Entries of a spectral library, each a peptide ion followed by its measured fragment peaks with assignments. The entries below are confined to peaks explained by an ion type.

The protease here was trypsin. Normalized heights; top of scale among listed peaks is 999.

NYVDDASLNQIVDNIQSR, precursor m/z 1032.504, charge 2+
2063.997;999 precursor
831.428;98 y7
732.362;96 y6
678.263;76 b6
390.203;68 y3
878.385;54 b8
377.178;54 b3
765.304;47 b7
617.329;43 y5
944.512;24 y8
747.293;23 b7-18
503.285;22 y4
607.234;21 b5
278.110;19 b2
1072.570;16 y9
590.206;15 b5-17
661.239;13 b6-17
861.387;13 b8-18+i
1386.738;13 y12
860.390;12 b8-18
1103.471;10 b10-17
Match confidence: 0.99

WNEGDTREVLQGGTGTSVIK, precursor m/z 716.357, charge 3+
2147.060;999 precursor
1846.944;329 y18
819.449;222 y9
1960.986;211 y19
1717.900;175 y17
947.509;155 y10
656.300;115 b11-17(2+)
1070.454;98 b9-17
1328.612;87 b11
1069.446;65 b9-18
284.098;53 b2-17
530.794;52 y11(2+)
762.432;46 y8
705.407;44 y7
773.431;44 y15(2+)
604.361;43 y6
413.139;39 b3-17
693.315;39 b12(2+)
971.376;39 b8-17
972.489;38 y19-17(2+)
930.478;35 y10-17
301.126;32 b2
600.787;30 b10(2+)
430.166;29 b3
915.465;28 y18-17(2+)
544.241;28 b9(2+)
465.248;26 y10-18(2+)
772.359;20 b14(2+)
260.194;16 y2
1183.537;15 b10-17
944.432;15 b18(2+)
722.904;14 y14(2+)
723.411;14 y14(2+)+i
401.225;13 y9-18(2+)
585.190;12 b5-17
710.360;12 precursor-18(3+)
Match confidence: 0.99

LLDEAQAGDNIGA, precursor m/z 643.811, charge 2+
1027.465;999 b10
670.336;622 b6
741.376;546 b7
471.240;370 b4
1140.547;363 b11
542.277;337 b5
913.423;315 b9
358.131;312 int. AGDN
617.285;282 y7
1009.446;232 b10-18
471.216;228 y5-18
745.343;179 y8
444.167;171 int. DEAQ
429.195;152 int. LDEA
400.178;150 int. EAQA
287.096;125 int. GDN
342.205;123 b3
453.230;94 b4-18
524.264;90 b5-18
528.244;89 y6-18
781.369;87 b8-17
999.473;87 a10
799.340;80 y9-17
928.400;77 y10-17
316.114;69 int. DEA
260.156;61 y3
1042.441;59 y11-18
653.303;54 b6-17
329.146;52 int. EAQ
652.318;51 b6-18
798.407;49 b8
1123.534;49 b11-17
529.217;48 y6-17
Match confidence: 0.99